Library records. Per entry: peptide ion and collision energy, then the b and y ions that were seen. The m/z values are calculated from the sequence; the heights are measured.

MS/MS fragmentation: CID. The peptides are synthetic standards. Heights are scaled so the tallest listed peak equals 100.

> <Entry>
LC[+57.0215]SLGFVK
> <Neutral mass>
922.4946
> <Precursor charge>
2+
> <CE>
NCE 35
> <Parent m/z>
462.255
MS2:
[147.113,2] (y1)
[246.181,7] (y2)
[274.122,27] (b2)
[282.181,1] (y5(2+))
[325.697,1] (y6(2+))
[361.154,4] (b3)
[393.250,1] (y3)
[405.713,11] (y7(2+))
[450.271,9] (y4)
[474.238,1] (b4)
[531.260,1] (b5)
[563.355,7] (y5)
[650.387,100] (y6)
[678.328,1] (b6)
[777.396,2] (b7)
[810.418,14] (y7)

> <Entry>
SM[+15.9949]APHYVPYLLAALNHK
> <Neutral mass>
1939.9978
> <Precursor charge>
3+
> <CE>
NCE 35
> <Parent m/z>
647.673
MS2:
[235.075,15] (b2)
[256.153,2] (y4(2+))
[284.172,7] (y2)
[291.672,2] (y5(2+))
[306.112,8] (b3)
[327.190,7] (y6(2+))
[352.147,3] (b6(2+))
[383.732,20] (y7(2+))
[398.215,23] (y3)
[401.681,7] (b7(2+))
[403.165,3] (b4)
[440.274,11] (y8(2+))
[450.208,14] (b8(2+))
[511.299,38] (y4)
[531.739,24] (b9(2+))
[540.224,10] (b5)
[570.332,41] (y10(2+))
[582.336,100] (y5)
[588.281,81] (b10(2+))
[653.373,37] (y6)
[680.342,51] (b12(2+))
[701.398,10] (y12(2+))
[703.287,7] (b6)
[715.860,23] (b13(2+))
[766.457,75] (y7)
[769.928,25] (y13(2+))
[772.403,7] (b14(2+))
[802.355,46] (b7)
[818.454,95] (y14(2+))
[829.424,6] (b15(2+))
[853.972,58] (y15(2+))
[879.541,21] (y8)
[897.953,22] (b16(2+))
[899.408,3] (b8)
[927.490,3] (y16(2+))
[1042.604,4] (y9)
[1062.471,53] (b9)
[1139.657,17] (y10)
[1175.555,46] (b10)
[1238.726,3] (y11)
[1288.639,6] (b11)
[1359.677,1] (b12)
[1401.789,2] (y12)
[1538.848,1] (y13)
[1657.841,1] (b15)

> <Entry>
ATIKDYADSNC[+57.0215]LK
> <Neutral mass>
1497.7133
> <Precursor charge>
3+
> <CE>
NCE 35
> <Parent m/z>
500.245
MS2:
[147.113,8] (y1)
[173.092,25] (b2)
[260.197,13] (y2)
[286.176,3] (b3)
[311.155,18] (y5(2+))
[346.684,5] (b6(2+))
[368.668,100] (y6(2+))
[382.203,63] (b7(2+))
[404.187,12] (y7(2+))
[414.271,10] (b4)
[420.228,17] (y3)
[439.716,81] (b8(2+))
[483.232,92] (b9(2+))
[485.719,36] (y8(2+))
[529.298,72] (b5)
[534.270,29] (y4)
[543.232,6] (y9(2+))
[607.280,18] (y10(2+))
[620.269,19] (b11(2+))
[621.302,63] (y5)
[663.822,87] (y11(2+))
[676.811,43] (b12(2+))
[692.361,40] (b6)
[714.345,12] (y12(2+))
[736.329,93] (y6)
[763.398,45] (b7)
[807.367,6] (y7)
[878.425,10] (b8)
[1239.531,1] (b11)

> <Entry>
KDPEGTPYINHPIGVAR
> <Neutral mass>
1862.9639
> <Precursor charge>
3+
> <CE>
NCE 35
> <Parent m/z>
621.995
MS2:
[175.119,1] (y1)
[244.129,6] (b2)
[246.156,1] (y2)
[258.169,1] (y5(2+))
[264.127,1] (b5(2+))
[306.695,4] (y6(2+))
[341.182,1] (b3)
[345.224,1] (y3)
[363.177,2] (b7(2+))
[375.224,2] (y7(2+))
[402.246,4] (y4)
[432.246,2] (y8(2+))
[470.225,2] (b4)
[488.788,3] (y9(2+))
[501.251,2] (b9(2+))
[515.330,3] (y5)
[527.246,1] (b5)
[558.272,1] (b10(2+))
[570.320,2] (y10(2+))
[612.383,37] (y6)
[618.846,1] (y11(2+))
[628.294,1] (b6)
[669.370,3] (y12(2+))
[675.328,1] (b12(2+))
[697.881,14] (y13(2+))
[725.346,1] (b7)
[731.870,1] (b13(2+))
[749.442,4] (y7)
[760.381,1] (b14(2+))
[762.402,4] (y14(2+))
[809.915,2] (b15(2+))
[810.928,100] (y15(2+))
[845.433,2] (b16(2+))
[863.485,7] (y8)
[868.442,27] (y16(2+))
[888.410,2] (b8)
[976.569,2] (y9)
[1001.494,2] (b9)
[1115.537,4] (b10)
[1139.632,1] (y10)
[1236.685,5] (y11)
[1252.596,1] (b11)
[1337.732,1] (y12)
[1394.754,1] (y13)
[1523.797,1] (y14)

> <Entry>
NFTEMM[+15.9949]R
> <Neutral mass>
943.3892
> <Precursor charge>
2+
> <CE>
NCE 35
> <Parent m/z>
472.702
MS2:
[175.119,4] (y1)
[262.119,32] (b2)
[322.154,2] (y2)
[363.166,4] (b3)
[415.680,10] (y6(2+))
[453.195,7] (y3)
[492.209,2] (b4)
[582.237,14] (y4)
[623.249,1] (b5)
[683.285,100] (y5)
[770.285,2] (b6)
[830.354,1] (y6)

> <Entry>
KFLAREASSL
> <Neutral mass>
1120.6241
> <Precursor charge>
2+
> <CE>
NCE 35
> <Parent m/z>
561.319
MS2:
[219.134,6] (y2)
[276.171,7] (b2)
[306.166,3] (y3)
[367.196,1] (y7(2+))
[373.221,1] (b6(2+))
[377.203,1] (y4)
[389.255,4] (b3)
[408.740,6] (b7(2+))
[423.738,1] (y8(2+))
[452.256,14] (b8(2+))
[460.292,6] (b4)
[495.772,36] (b9(2+))
[497.272,3] (y9(2+))
[506.246,2] (y5)
[616.393,4] (b5)
[662.347,10] (y6)
[733.384,34] (y7)
[745.436,6] (b6)
[816.473,12] (b7)
[846.468,79] (y8)
[903.505,6] (b8)
[990.537,2] (b9)
[993.536,100] (y9)

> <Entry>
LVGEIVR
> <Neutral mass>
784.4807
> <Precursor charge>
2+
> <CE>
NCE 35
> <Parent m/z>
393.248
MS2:
[175.119,1] (y1)
[213.160,34] (b2)
[270.181,1] (b3)
[274.187,2] (y2)
[287.171,1] (y5(2+))
[336.706,1] (y6(2+))
[387.271,4] (y3)
[399.224,1] (b4)
[512.308,1] (b5)
[516.314,1] (y4)
[573.336,100] (y5)
[611.376,1] (b6)
[672.404,3] (y6)

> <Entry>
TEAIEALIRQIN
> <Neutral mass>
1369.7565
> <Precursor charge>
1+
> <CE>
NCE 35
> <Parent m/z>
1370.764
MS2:
[415.219,1] (b4)
[530.305,3] (y4)
[544.261,1] (b5)
[615.298,5] (b6)
[643.389,3] (y5)
[728.383,12] (b7)
[756.473,2] (y6)
[827.510,54] (y7)
[841.467,5] (b8)
[956.552,3] (y8)
[997.568,53] (b9)
[1069.636,2] (y9)
[1125.626,45] (b10)
[1140.674,73] (y10)
[1238.710,100] (b11)
[1269.716,6] (y11)

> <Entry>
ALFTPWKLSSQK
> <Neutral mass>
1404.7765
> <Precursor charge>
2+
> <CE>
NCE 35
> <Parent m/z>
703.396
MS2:
[275.171,1] (y2)
[332.197,7] (b3)
[362.203,4] (y3)
[433.245,13] (b4)
[438.751,2] (y7(2+))
[449.235,9] (y4)
[479.281,1] (b8(2+))
[487.277,29] (y8(2+))
[530.297,1] (b5)
[537.801,27] (y9(2+))
[562.320,9] (y5)
[611.335,25] (y10(2+))
[667.877,9] (y11(2+))
[690.414,7] (y6)
[716.377,1] (b6)
[844.472,1] (b7)
[876.494,6] (y7)
[957.556,6] (b8)
[973.547,100] (y8)
[1044.588,4] (b9)
[1074.594,19] (y9)
[1131.620,2] (b10)
[1221.663,9] (y10)
[1259.678,4] (b11)

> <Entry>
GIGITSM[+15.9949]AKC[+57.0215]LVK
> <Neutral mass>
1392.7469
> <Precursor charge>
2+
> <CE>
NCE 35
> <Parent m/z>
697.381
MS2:
[228.134,13] (b3)
[246.181,9] (y2)
[341.218,12] (b4)
[359.265,8] (y3)
[433.235,2] (y7(2+))
[438.236,3] (b9(2+))
[442.266,11] (b5)
[518.252,9] (b10(2+))
[519.296,38] (y4)
[527.275,40] (y9(2+))
[529.298,6] (b6)
[574.794,8] (b11(2+))
[612.328,100] (y11(2+))
[624.328,7] (b12(2+))
[647.391,25] (y5)
[668.870,7] (y12(2+))
[676.333,55] (b7)
[718.428,22] (y6)
[747.371,8] (b8)
[865.463,13] (y7)
[875.466,13] (b9)
[952.495,40] (y8)
[1035.496,14] (b10)
[1053.543,76] (y9)
[1148.580,20] (b11)
[1166.627,4] (y10)
[1223.649,9] (y11)
[1247.649,49] (b12)

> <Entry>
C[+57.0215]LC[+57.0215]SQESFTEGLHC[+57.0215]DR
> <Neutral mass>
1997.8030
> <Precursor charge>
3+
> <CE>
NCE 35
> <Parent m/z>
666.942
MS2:
[225.592,1] (y3(2+))
[274.122,7] (b2)
[290.146,1] (y2)
[294.121,1] (y4(2+))
[350.663,1] (y5(2+))
[379.174,3] (y6(2+))
[434.153,11] (b3)
[450.177,5] (y3)
[494.219,8] (y8(2+))
[521.185,5] (b4)
[567.753,5] (y9(2+))
[587.235,13] (y4)
[611.269,14] (y10(2+))
[649.243,36] (b5)
[675.791,6] (y11(2+))
[700.320,4] (y5)
[739.820,10] (y12(2+))
[757.341,8] (y6)
[775.324,5] (b13(2+))
[778.286,3] (b6)
[783.336,50] (y13(2+))
[855.339,4] (b14(2+))
[863.351,100] (y14(2+))
[865.318,5] (b7)
[886.384,6] (y7)
[912.853,4] (b15(2+))
[919.893,4] (y15(2+))
[987.431,3] (y8)
[1012.386,2] (b8)
[1134.500,1] (y9)
[1221.532,1] (y10)
[1350.574,1] (y11)
[1478.633,1] (y12)